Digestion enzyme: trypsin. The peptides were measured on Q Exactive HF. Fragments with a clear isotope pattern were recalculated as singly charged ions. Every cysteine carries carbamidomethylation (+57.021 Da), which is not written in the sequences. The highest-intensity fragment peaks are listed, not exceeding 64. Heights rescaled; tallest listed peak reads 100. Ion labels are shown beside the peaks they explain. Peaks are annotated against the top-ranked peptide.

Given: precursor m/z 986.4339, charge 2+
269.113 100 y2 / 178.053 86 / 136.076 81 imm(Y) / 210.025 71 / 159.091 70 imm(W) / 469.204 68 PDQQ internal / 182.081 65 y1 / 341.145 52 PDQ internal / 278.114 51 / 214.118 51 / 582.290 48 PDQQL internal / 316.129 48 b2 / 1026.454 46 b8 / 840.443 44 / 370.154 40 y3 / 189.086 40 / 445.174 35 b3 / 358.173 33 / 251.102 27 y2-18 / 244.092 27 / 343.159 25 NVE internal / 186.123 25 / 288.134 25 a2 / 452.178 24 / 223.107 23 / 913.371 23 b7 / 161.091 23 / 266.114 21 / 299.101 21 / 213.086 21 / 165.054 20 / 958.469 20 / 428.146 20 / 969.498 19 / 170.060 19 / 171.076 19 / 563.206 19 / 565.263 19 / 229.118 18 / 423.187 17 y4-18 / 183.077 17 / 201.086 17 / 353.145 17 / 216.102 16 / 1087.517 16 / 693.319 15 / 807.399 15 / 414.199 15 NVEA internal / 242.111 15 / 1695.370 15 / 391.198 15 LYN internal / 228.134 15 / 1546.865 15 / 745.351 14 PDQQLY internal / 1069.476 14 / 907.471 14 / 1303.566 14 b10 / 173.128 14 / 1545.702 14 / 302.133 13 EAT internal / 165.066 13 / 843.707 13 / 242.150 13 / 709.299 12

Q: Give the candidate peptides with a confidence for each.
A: WEEPDQQLYNVEATSY, probability 99%

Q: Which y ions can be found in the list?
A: y1, y2 and y3.

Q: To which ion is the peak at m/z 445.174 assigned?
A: The identity of the m/z 445.174 peak is b3: the first 3 residues (WEE), charge 1+.

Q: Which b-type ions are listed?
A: b2, b3, b7, b8 and b10.